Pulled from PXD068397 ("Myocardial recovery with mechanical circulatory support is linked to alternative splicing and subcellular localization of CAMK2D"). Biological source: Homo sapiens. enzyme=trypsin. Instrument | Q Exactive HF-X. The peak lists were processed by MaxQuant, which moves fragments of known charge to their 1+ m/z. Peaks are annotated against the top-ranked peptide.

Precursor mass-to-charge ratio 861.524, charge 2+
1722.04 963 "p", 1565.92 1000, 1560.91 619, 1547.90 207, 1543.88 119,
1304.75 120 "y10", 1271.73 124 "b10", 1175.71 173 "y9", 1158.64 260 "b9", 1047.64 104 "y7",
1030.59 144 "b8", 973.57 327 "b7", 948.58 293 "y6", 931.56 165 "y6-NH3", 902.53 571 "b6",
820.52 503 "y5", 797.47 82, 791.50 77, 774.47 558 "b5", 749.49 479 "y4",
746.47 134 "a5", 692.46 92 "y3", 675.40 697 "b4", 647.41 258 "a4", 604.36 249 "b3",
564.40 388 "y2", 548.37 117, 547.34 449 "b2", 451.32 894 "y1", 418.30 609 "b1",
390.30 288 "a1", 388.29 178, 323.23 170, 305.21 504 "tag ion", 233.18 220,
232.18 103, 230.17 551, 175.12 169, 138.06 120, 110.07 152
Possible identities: {"[TMTpro]-LEGAVQAGQLK[TMTpro]": "99%"}
Modified residues: a TMTpro tag on the N-terminus and a TMTpro tag on K11
Formula: C64[13C]14H134N16[15N]4O22
Theoretical neutral mass: 1721.0333 Da
Matched intensity: 71%
Bond coverage: 10 of 10
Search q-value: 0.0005
Protein match: Plectin (PLEC, Q15149)
Protein positions: 483-493
Neutral mass: 1721.033 Da
Cleavage: one end was not made by the enzyme